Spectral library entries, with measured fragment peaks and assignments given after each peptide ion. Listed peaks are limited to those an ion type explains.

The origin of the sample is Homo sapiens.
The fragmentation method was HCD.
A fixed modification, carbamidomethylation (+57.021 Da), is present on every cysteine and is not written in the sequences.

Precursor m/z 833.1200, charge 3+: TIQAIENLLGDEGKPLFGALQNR
172.109: 6 internal-QA-CO
175.120: 5 y1+
183.150: 5 internal-PL-CO
186.124: 9 internal-GK
187.145: 87 a2+
200.103: 15 internal-QA
211.145: 4 internal-PL
215.140: 23 b2+
227.176: 4 internal-LL
242.151: 5 internal-IQ
244.093: 5 internal-EN
313.188: 10 internal-IQA
343.198: 27 b3+
357.178: 9 internal-IEN
396.225: 8 b4-H2O+
414.236: 30 b4+
417.222: 6 y3+
470.263: 4 internal-IENL
508.290: 10 y9++
509.306: 5 b5-H2O+
527.323: 5 b5+
530.306: 5 y4+
600.847: 6 y11++
601.350: 7 y11++ 13C
656.365: 5 b6+
658.364: 24 y6+
665.369: 8 y12++
751.394: 36 y14++
805.434: 21 y7+
807.935: 29 y15++
864.479: 12 y16++
883.494: 4 b8+
918.513: 5 y8+
921.501: 24 y17++
977.018: 10 y18-H2O++
986.020: 55 y18++
1015.571: 100 y9+
1042.565: 37 y19++
1069.564: 6 y20-NH3++
1078.083: 45 y20++
1133.115: 8 y21-H2O++
1133.601: 27 y21-NH3++
1142.112: 29 y21++
1200.690: 11 y11+
1329.735: 9 y12+
1444.764: 4 y13+
1501.780: 17 y14+
1614.853: 7 y15+
Estimated confidence: very high

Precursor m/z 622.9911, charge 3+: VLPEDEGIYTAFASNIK
120.081: 18 imm. F
129.103: 5 y1-H2O+
136.076: 53 imm. Y
147.113: 11 y1+
185.166: 58 a2+
213.161: 38 b2+
227.104: 16 internal-PE
340.192: 9 y6++
342.132: 22 internal-PED
415.184: 5 internal-DEGI
461.274: 23 y4+
471.174: 10 internal-PEDE
528.196: 14 internal-PEDEG
532.312: 40 y5+
592.819: 5 y11++
641.281: 43 internal-PEDEGI
679.381: 100 y6+
740.349: 17 b7+
750.419: 46 y7+
818.903: 12 y15-H2O++
827.907: 38 y15++
851.467: 44 y8+
853.438: 15 b8+
1014.530: 34 y9+
Estimated confidence: very high